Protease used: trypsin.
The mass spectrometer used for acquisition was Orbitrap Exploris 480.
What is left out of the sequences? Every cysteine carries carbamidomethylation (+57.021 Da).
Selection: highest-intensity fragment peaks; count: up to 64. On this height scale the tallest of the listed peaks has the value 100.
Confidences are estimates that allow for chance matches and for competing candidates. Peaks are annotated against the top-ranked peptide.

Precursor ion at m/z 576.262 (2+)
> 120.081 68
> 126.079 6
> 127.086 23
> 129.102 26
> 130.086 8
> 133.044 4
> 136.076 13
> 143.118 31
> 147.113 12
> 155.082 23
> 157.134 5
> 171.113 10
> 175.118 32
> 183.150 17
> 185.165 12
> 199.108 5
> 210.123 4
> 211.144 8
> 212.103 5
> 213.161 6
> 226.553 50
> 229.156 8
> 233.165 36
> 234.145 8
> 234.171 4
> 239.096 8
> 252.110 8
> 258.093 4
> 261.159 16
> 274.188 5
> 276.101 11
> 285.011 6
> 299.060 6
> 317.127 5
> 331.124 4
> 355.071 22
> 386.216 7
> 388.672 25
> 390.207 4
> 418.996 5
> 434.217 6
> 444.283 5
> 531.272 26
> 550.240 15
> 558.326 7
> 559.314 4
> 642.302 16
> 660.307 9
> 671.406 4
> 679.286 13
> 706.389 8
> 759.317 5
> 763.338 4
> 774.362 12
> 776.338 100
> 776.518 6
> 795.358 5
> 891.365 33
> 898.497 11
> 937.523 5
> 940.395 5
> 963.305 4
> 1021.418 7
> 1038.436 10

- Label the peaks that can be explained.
  776.34 (y6); 120.08 (F immonium); 233.17 (a2); 891.37 (y7); 175.12 (y1); 388.67 (y6^2+); 261.16 (b2); 550.24 (y4); 679.29 (y5); 1038.44 (y8); 1021.42 (y8-NH3); 759.32 (y6-NH3); 133.04 (C(cam) immonium); 390.21 (y3)

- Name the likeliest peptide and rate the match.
  LFDPECQSR
Confidence in the match: confident

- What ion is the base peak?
  The peak at m/z 776.338 comes from y6, that is, the last 6 residues (PECQSR), charge 1+.

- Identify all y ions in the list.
  y1, y3, y4, y5, y6, y7 and y8.

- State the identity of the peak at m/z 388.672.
  It is y6^2+ at m/z 388.672: the last 6 residues (PECQSR), charge 2+.